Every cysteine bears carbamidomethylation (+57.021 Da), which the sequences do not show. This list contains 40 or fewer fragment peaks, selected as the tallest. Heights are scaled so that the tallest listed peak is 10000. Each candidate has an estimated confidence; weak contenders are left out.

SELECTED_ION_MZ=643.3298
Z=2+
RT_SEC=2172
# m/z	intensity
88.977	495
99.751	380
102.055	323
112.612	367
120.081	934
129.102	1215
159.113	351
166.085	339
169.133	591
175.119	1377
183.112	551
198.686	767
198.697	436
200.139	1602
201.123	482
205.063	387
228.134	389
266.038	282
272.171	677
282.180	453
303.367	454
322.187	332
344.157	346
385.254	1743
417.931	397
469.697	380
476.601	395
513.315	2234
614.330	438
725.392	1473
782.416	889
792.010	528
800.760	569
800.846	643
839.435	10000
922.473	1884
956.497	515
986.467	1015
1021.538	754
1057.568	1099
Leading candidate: ISVM(+15.99)GGPDQPIR
Match confidence: 99%
PTMs: oxidation on M4
Formula: C54H92N16O18S
Error: -3.6 ppm
Intensity explained: 60%
Precursor neutral mass: 1284.645 Da
Residues the ladder does not order: I1-S2, P7-D8, P10-I11
Assignments: y1 175.119, y3 385.254, y4 513.315, y6 725.392, y7 782.416, y8 839.435, y9 986.467, b2 201.123, y9-CH4SO 922.473, y10-CH4SO 1021.538, b2-H2O 183.112, b3-H2O 282.180, internal M(+15.99)G 205.063

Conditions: The sample under study is from Schistosoma mansoni. Experimental condition: material: esophageal fragment of adult worm; time: adult, 45 days after mouse infection. Protease: trypsin. Mass spectrometer used: Q Exactive HF.